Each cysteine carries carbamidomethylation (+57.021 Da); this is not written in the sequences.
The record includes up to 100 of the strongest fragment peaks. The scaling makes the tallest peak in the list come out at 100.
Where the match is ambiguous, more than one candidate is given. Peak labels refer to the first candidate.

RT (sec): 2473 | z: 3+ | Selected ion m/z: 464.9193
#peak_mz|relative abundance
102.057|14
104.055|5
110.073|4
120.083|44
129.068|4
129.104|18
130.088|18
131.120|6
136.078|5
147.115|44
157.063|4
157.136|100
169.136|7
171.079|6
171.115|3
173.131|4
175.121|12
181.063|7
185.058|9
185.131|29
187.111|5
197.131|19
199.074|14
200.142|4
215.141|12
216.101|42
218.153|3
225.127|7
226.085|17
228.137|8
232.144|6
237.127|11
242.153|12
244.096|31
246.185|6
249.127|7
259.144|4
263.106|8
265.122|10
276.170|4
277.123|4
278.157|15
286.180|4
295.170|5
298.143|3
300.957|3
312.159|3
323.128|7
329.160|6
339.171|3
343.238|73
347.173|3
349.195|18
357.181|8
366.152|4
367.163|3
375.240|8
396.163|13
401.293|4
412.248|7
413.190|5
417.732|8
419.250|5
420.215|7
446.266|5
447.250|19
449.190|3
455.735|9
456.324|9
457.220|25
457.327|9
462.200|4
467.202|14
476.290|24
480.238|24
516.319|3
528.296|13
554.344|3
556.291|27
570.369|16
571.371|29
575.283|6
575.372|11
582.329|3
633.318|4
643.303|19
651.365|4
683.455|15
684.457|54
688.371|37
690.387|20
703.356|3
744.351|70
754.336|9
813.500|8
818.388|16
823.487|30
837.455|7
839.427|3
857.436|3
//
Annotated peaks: 120.083: Imm-F | 175.121: y1 | 259.144: y2-NH3 | 276.170: y2 | 329.160: b3 | 375.240: y3 | 457.220: b4 | 476.290: y4 | 528.296: a5 | 556.291: b5 | 690.387: y6 | 703.356: b6 | 818.388: b7 | 837.455: y7
Possible sequences:
  RGDQVFDVTVTR (probable)
Chemical formula: C59H97N19O20 | Matched intensity: 16% | Bonds covered: 9 of 11 | Protein: S41 family peptidase (RAK27_17835, A0AAW9JUJ5) | Residues: 197-208 | Organism: Carnobacterium maltaromaticum | Neutral mass: 1391.736 Da | Order not shown by the fragments: R1-D3
Apparently also in the isolation window: NELNIPVK (2+), giving 147.115: y1 | 244.096: b2 | 246.185: y2 | 343.238: y3 | 357.181: b3 | 456.324: y4 | 570.369: y5 | 683.455: y6

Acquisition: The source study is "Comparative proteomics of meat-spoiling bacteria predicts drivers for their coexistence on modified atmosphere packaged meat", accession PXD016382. Recorded for this sample: material: bacterial cells; medium: meat simulation medium; time: exponential growth phase. Protease: trypsin. Fragmentation was carried out by HCD, with Q Exactive HF-X as the instrument.